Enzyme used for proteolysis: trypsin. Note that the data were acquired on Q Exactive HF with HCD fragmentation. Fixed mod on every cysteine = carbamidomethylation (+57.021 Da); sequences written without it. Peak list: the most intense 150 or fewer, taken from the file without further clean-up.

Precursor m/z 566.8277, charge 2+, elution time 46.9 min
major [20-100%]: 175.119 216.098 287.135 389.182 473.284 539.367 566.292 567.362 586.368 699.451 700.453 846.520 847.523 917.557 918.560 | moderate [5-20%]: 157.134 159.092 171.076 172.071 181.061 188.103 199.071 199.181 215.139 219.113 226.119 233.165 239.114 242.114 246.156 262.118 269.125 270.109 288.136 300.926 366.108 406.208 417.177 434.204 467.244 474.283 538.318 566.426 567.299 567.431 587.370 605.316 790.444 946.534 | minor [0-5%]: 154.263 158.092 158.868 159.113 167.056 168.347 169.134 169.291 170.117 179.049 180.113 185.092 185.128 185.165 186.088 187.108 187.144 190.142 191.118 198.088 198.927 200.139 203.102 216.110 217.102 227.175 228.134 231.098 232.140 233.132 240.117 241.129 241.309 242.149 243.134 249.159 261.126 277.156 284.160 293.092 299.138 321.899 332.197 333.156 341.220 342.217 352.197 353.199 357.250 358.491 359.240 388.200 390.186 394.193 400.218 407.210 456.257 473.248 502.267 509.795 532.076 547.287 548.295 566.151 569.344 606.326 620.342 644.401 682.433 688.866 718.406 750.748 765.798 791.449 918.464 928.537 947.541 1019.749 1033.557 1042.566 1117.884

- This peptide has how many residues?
  10 residues in total.

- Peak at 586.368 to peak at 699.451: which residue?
  The interval measures 113.083 and matches leucine or isoleucine (L/I), residue mass 113.084.

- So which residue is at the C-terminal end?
  It is arginine (R).

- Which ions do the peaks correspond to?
  157.134 -> int(IA-CO); 158.092 -> y1-NH3; 175.119 -> y1; 185.128 -> int(IA); 186.088 -> int(NA); 188.103 -> a2; 191.118 -> int(AF-CO); 198.088 -> b2-H2O; 199.071 -> b2-NH3; 199.181 -> int(II-CO); 200.139 -> int(IN-CO); 216.098 -> b2; 217.102 -> b2 iso1; 219.113 -> int(AF); 227.175 -> int(II); 228.134 -> int(IN); 246.156 -> y2; 269.125 -> b3-H2O; 270.109 -> b3-NH3; 287.135 -> b3; 288.136 -> b3 iso1; 332.197 -> int(AFI); 333.156 -> int(NAF); 341.220 -> int(IIN); 342.217 -> y3-NH3; 359.240 -> y3; 406.208 -> a4; 407.210 -> a4 iso1; 417.177 -> b4-NH3; 434.204 -> b4; 456.257 -> y4-NH3; 473.284 -> y4; 474.283 -> y4 iso1; 547.287 -> b5; 569.344 -> y5-NH3; 586.368 -> y5; 587.370 -> y5 iso1; 699.451 -> y6; 700.453 -> y6 iso1; 846.520 -> y7; 847.523 -> y7 iso1; 917.557 -> y8; 918.560 -> y8 iso1

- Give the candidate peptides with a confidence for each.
  TNAFIINIAR (very high)

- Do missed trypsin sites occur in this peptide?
  None.